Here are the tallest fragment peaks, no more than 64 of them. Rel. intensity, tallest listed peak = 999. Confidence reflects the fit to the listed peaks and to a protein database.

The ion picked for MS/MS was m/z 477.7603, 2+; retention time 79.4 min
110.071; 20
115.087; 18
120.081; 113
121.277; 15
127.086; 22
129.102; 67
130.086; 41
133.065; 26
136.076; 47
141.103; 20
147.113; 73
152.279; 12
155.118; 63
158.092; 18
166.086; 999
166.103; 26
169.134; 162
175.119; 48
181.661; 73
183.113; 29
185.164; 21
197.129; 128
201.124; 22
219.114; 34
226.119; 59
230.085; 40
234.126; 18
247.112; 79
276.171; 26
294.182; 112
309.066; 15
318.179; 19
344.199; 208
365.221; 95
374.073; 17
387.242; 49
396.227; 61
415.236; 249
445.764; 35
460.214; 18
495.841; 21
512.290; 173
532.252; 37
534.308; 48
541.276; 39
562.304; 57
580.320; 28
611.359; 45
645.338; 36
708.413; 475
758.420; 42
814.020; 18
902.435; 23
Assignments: 147.113: y1, 294.182: y2, 365.221: y3, 512.290: y4, 611.359: y5, 708.413: y6, 247.112: b2, 129.102: y1-H2O, 130.086: y1-NH3, 276.171: y2-H2O, 183.113: b2-CH4SO, 219.114: a2, 445.764: precursor-CH4SO++, 344.199: PVF internal, 415.236: PVFA internal, 562.304: PVFAF internal, 120.081: immonium F
Possible identities:
  VM(+15.99)PVFAFK, 0.99
Elemental formula: C47H71N9O10S
Theoretical neutral mass: 953.5045 Da
Error: +1.7 ppm
Matched intensity: 45%
Cleavages seen: 6 of 7
From protein: Cytochrome bc1 complex cytochrome b subunit (qcrB, P9WP37)
Position in protein: 258-265
Species: Mycobacterium tuberculosis

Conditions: Sample organism: Mycobacterium tuberculosis H37Rv. Proteins were cut into peptides with trypsin. Source instrument: Orbitrap Eclipse.